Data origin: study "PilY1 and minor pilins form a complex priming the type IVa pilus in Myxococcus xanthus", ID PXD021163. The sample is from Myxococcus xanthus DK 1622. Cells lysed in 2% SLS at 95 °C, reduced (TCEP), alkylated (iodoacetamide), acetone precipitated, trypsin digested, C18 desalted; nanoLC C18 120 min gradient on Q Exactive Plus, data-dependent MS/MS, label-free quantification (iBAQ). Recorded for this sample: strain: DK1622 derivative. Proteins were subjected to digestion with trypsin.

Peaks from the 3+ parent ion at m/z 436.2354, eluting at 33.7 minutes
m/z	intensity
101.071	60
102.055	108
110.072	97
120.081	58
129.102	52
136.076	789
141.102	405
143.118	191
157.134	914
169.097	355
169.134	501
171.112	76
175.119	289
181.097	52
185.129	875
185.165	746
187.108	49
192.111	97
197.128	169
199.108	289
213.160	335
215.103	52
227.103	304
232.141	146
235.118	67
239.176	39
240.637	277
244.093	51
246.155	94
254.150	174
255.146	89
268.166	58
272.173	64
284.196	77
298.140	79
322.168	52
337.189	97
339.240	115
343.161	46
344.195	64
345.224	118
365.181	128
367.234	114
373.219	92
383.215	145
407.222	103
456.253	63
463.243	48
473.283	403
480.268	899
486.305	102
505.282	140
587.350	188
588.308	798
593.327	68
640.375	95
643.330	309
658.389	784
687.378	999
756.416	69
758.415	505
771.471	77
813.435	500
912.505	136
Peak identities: {"y(1)": 175.119, "y(2)": 246.155, "y(3)": 383.215, "y(3)^2": 192.111, "y(4)": 480.268, "y(4)^2": 240.637, "y(5)": 643.330, "y(5)^2": 322.168, "y(6)": 756.416, "y(7)": 813.435, "y(7)^2": 407.222, "y(8)": 912.505, "y(9)^2": 505.282, "y(9)^3": 337.189, "b(2)": 169.097, "b(3)": 298.140, "y(4)-NH3": 463.243, "a(2)": 141.102, "int(PVG)": 254.150, "int(PVGL)": 367.234, "int(PEPVGL)": 593.327, "imm(E)": 102.055, "imm(H)": 110.072, "imm(Y)": 136.076}
Top hit: APEPVGLYPHAR
Est. probability: 99%
Other contenders: -
Theoretical neutral mass: 1305.6830 Da | Matched intensity: 35% | Bond coverage: 10 of 11 | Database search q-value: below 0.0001 | Source protein: 2-aminomuconate deaminase (MXAN_0920, Q1DDU2) | Location: 13-24
Probable co-eluting peptide: LAVDQLGR, 2+, precursor 436.25. Ions: b(2) 185.129, y(2) 232.141, b(3) 284.196, y(3) 345.224, y(4) 473.283, y(5) 588.308, y(6) 687.378, y(7) 758.415